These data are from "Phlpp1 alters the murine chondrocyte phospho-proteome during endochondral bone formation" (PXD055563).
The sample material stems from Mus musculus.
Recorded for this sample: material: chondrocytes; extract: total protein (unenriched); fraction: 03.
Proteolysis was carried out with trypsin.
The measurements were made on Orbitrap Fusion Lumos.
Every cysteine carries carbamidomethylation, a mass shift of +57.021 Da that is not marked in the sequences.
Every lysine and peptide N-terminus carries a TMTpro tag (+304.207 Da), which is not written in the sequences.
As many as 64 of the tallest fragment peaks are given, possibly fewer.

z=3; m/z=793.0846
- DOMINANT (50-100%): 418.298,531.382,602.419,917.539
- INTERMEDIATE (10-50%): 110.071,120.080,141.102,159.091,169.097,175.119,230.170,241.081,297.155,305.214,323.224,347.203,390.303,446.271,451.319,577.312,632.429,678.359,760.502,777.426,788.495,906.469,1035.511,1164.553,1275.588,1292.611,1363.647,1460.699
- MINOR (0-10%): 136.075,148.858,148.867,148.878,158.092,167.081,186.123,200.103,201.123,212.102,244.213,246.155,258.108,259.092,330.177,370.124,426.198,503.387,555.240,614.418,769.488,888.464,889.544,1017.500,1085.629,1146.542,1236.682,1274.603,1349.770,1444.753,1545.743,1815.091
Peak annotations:
| m/z | ion |
|---|---|
| 141.102 | internal-PA-CO |
| 158.092 | y(1)-NH3 |
| 159.091 | imm. W |
| 169.097 | internal-PA |
| 175.119 | y(1) |
| 200.103 | internal-AQ |
| 201.123 | internal-VT |
| 241.081 | internal-EE-H2O |
| 246.155 | y(2) |
| 258.108 | internal-QE |
| 259.092 | internal-EE |
| 297.155 | internal-PAQ |
| 305.214 | whole tag |
| 330.177 | y(3)-NH3 |
| 347.203 | y(3) |
| 390.303 | a(1) |
| 418.298 | b(1) |
| 426.198 | internal-EPAQ |
| 446.271 | y(4) |
| 503.387 | a(2) |
| 531.382 | b(2) |
| 555.240 | internal-PAQEE |
| 577.312 | y(5) |
| 602.419 | b(3) |
| 678.359 | y(6) |
| 760.502 | a(4) |
| 777.426 | y(7) |
| 788.495 | b(4) |
| 888.464 | y(8)-H2O |
| 889.544 | a(5) |
| 906.469 | y(8) |
| 917.539 | b(5) |
| 1017.500 | y(9)-H2O |
| 1035.511 | y(9) |
| 1085.629 | b(7) |
| 1146.542 | y(10)-H2O |
| 1164.553 | y(10) |
| 1274.603 | y(11)-H2O |
| 1275.588 | y(11)-NH3 |
| 1292.611 | y(11) |
| 1363.647 | y(12) |
| 1460.699 | y(13) |
Possible peptides:
#1 LIAWEPAQEEEVTMVTAR | 0.99
PTMs: only the fixed ones; Calculated mass: 2376.2320 Da; Mass error: -0.0 ppm; Matched intensity: 83%; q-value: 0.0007; Protein match: Protein sidekick-2 (Sdk2, Q6V4S5); Residues: 833-850; Species: Mus musculus; Order not fixed by the main ion series: none